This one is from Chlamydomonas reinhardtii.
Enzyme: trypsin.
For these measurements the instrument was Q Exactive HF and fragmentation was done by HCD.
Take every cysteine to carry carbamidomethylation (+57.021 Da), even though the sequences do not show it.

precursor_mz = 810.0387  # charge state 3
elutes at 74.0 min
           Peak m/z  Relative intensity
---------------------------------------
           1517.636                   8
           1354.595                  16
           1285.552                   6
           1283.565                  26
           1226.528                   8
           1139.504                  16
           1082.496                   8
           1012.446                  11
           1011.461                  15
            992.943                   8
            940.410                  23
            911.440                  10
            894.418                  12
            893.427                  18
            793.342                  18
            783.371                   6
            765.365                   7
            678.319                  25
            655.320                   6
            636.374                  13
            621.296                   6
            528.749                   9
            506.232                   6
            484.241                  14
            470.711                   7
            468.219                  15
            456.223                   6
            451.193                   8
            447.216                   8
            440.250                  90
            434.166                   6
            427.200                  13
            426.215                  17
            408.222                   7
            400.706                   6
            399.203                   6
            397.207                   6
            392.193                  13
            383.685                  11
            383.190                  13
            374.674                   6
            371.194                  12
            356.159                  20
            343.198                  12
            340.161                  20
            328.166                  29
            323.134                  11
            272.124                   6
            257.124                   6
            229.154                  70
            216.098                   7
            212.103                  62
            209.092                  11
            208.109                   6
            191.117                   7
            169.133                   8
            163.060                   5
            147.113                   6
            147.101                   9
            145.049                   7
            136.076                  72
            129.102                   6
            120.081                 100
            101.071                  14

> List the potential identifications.
QPFAPNQQYAGSGAAFDGHSSYK (prob. 0.99)

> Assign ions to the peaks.
101.071,a1
120.081,immonium F
129.102,y1-H2O
136.076,immonium Y
147.113,y1
208.109,b2-H2O
209.092,b2-NH3
212.103,int. PN
216.098,int. AGS
257.124,int. QQ
340.161,int. PNQ
356.159,b3-NH3
397.207,y3
426.215,b4-H2O
427.200,b4-NH3
468.219,int. PNQQ
470.711,y8++
484.241,y4
506.232,y9++
621.296,y5
655.320,b6
678.319,y6
765.365,b7-H2O
783.371,b7
793.342,y7
893.427,b8-H2O
894.418,b8-NH3
911.440,b8
940.410,y8
992.943,y19++
1011.461,y9
1082.496,y10
1139.504,y11
1226.528,y12
1283.565,y13
1354.595,y14
1517.636,y15

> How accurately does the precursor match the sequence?
The calculated value is m/z 810.0366, and the resulting error is +2.6 ppm.

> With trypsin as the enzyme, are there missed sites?
None.